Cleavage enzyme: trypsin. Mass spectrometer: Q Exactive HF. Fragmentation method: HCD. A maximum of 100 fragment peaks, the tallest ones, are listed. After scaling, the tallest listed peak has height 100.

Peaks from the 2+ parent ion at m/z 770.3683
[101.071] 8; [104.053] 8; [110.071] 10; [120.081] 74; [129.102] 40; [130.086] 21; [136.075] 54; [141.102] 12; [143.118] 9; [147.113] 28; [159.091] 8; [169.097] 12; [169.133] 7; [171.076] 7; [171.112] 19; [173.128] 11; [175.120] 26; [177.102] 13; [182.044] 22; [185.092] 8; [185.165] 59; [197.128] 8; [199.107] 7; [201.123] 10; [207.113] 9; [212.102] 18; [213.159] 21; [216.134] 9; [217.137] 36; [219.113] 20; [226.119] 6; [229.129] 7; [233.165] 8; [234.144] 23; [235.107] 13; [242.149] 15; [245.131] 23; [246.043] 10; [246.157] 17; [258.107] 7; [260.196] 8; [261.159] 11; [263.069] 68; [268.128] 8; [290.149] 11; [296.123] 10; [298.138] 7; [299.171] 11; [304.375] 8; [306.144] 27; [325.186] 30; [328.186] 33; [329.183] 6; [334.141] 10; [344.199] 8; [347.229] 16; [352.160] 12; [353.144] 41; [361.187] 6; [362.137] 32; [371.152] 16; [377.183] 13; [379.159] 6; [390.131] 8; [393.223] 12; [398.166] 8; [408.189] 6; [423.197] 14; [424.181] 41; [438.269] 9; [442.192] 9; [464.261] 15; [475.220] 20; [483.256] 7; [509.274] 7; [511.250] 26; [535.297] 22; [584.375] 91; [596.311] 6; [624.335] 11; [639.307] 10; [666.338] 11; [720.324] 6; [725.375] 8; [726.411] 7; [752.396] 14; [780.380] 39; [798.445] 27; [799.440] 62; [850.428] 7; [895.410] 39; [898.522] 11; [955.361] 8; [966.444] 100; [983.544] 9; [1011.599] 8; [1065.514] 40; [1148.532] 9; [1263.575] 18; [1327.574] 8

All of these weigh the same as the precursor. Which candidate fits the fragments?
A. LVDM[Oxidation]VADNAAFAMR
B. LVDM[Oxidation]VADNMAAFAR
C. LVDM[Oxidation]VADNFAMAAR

The answer is LVDM[Oxidation]VADNMAAFAR, option B. A count of matched b and y ions gives 10 for A, 14 for B and 11 for C.

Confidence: secure, 99%
Fragment ions:
* 104.05 = Imm-M
* 120.08 = Imm-F
* 175.12 = y1
* 185.17 = a2
* 213.16 = b2
* 229.13 = y2-NH3
* 246.16 = y2
* 290.15 = int AAF
* 328.19 = b3
* 361.19 = int AAFA
* 362.14 = int VDM[Oxidation]
* 393.22 = y3
* 464.26 = y4
* 475.22 = b4
* 535.30 = y5
* 666.34 = y6
* 780.38 = y7
* 895.41 = y8
* 966.44 = y9
* 1065.51 = y10
* 1263.58 = y12-CH4SO
* 1327.57 = y12